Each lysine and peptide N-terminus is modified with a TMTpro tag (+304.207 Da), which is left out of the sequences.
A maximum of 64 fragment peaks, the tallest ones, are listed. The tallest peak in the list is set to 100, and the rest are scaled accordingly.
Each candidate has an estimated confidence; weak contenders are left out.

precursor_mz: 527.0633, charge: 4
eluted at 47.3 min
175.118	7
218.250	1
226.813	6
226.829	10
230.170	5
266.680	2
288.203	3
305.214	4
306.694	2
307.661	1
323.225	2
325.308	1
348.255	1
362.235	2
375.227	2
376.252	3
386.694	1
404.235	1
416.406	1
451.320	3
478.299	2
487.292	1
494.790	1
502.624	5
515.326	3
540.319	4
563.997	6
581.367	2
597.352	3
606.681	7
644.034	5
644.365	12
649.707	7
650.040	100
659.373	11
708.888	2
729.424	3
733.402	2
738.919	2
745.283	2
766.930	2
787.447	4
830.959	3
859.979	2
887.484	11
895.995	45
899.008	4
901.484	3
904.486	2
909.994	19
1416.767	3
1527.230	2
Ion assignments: y1+ 175.118; y2+ 288.203; y6+ 729.424; y7++ 581.367; y10++ 738.919; y11++ 787.447; b1+ 376.252; b2++ 266.680; b8+++ 502.624; b9+++ 540.319; b10+++ 563.997; b11+++ 606.681; b2-NH3+ 515.326; b3-NH3++ 306.694; a1+ 348.255; whole tag 305.214
Proposed peptide: ARPQ(deam)GEKELAQLR
How sure: highly likely, 95%
Alternative assignments: none close
Calculated monoisotopic mass: 2104.2250 Da; Mass error: -0.4 ppm; Intensity explained: 17%; Bonds covered: 10 of 12

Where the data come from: Protein cleavage by trypsin. The instrument was Orbitrap Fusion Lumos.